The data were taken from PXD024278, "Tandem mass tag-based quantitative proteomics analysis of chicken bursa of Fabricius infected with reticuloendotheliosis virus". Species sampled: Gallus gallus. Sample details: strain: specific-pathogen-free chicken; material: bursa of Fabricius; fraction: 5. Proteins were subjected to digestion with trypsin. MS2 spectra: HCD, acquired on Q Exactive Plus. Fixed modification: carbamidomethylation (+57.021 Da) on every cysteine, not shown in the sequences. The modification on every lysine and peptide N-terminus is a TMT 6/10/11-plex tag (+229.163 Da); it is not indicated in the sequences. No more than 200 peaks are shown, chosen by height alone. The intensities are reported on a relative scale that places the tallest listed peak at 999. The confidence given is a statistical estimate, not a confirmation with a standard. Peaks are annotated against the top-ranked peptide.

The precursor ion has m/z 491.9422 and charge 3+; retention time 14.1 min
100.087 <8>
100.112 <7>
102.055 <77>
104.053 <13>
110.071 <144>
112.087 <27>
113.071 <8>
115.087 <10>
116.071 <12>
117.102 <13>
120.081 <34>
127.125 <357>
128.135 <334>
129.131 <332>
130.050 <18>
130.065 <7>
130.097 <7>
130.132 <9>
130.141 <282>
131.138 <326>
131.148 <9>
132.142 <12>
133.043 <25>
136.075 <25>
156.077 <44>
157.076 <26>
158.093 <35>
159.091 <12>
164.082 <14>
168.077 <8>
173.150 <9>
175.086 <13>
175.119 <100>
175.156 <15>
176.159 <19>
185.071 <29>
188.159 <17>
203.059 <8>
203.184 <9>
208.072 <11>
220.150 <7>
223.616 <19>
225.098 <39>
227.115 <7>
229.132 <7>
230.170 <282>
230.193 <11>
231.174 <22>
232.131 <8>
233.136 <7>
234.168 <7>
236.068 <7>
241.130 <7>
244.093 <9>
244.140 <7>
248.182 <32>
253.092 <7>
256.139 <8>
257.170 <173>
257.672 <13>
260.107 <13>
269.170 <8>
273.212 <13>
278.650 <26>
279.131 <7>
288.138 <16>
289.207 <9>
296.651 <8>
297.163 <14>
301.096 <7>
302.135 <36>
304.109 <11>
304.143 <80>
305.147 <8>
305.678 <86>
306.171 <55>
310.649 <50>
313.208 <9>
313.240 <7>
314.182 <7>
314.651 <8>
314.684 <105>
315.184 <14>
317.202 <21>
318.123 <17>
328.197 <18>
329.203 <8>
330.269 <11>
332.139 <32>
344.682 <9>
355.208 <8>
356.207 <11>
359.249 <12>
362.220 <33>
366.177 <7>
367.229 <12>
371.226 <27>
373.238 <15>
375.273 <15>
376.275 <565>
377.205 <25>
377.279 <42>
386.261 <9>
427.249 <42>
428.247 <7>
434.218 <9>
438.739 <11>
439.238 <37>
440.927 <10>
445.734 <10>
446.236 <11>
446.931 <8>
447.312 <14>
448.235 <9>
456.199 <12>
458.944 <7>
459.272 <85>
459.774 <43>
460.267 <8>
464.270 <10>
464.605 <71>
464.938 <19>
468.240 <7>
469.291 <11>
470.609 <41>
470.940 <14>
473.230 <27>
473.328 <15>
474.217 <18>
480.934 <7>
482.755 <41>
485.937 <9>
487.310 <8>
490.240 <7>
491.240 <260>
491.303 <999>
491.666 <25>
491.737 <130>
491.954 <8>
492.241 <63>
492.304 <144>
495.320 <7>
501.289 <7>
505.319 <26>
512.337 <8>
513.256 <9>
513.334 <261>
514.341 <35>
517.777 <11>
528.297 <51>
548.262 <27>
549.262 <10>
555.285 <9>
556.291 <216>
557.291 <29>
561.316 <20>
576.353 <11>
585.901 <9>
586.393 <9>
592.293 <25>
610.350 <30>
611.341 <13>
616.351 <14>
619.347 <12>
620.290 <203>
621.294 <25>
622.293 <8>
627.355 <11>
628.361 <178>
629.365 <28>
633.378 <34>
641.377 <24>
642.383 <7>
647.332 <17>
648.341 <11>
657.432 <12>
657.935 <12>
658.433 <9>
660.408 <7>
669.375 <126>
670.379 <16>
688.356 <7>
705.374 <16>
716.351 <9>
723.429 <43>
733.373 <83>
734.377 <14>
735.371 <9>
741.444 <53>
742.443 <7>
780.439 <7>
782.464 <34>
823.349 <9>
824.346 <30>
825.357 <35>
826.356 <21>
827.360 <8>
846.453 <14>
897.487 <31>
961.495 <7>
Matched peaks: 376.275 = y1+ | 513.334 = y2+ | 257.170 = y2++ | 628.361 = y3+ | 314.684 = y3++ | 741.444 = y4+ | 371.226 = y4++ | 377.205 = b1+ | 620.290 = b3+ | 733.373 = b4+ | 846.453 = b5+ | 359.249 = y1-NH3+ | 495.320 = y2-H2O+ | 610.350 = y3-H2O+ | 306.171 = y3-NH3++ | 723.429 = y4-H2O+ | 427.249 = b2-CH4SO+ | 474.217 = b2-NH3+ | 556.291 = b3-CH4SO+ | 669.375 = b4-CH4SO+ | 716.351 = b4-NH3+ | 782.464 = b5-CH4SO+ | 897.487 = b6-CH4SO+ | 592.293 = a3+ | 705.374 = a4+ | 470.609 = prec-CH4SO+++ | 485.937 = prec-H2O+++ | 225.098 = N[Deamidated]H-CO internal | 244.093 = NE internal | 253.092 = N[Deamidated]H internal | 366.177 = LN[Deamidated]H internal | 102.055 = Imm-E | 104.053 = Imm-M | 110.071 = Imm-H | 230.170 = cleaved tag | 127.125 = tag reporter | 128.135 = tag reporter | 129.131 = tag reporter | 130.132 = tag reporter | 130.141 = tag reporter | 131.138 = tag reporter | 131.148 = tag reporter | 132.142 = tag reporter 13C | 231.174 = cleaved tag 13C | 257.672 = y2++ 13C | 315.184 = y3++ 13C | 377.279 = y1+ 13C | 470.940 = prec-CH4SO+++ 13C | 514.341 = y2+ 13C | 557.291 = b3-CH4SO+ 13C | 621.294 = b3+ 13C | 622.293 = b3+ 13C2 | 629.365 = y3+ 13C | 670.379 = b4-CH4SO+ 13C | 734.377 = b4+ 13C | 742.443 = y4+ 13C
Peptide call: M[Oxidation]NEILN[Deamidated]HK, probability 0.99
Monoisotopic mass: 1472.8063 Da; Error: -1.0 ppm; Intensity explained: 55%; Bonds covered: 6 of 7; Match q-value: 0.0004; Protein: Bleomycin hydrolase (BLMH, P87362); Location: 177-184; Protein's organism: Gallus gallus; Precursor neutral mass: 1472.805 Da; Residues the ladder does not order: N2-E3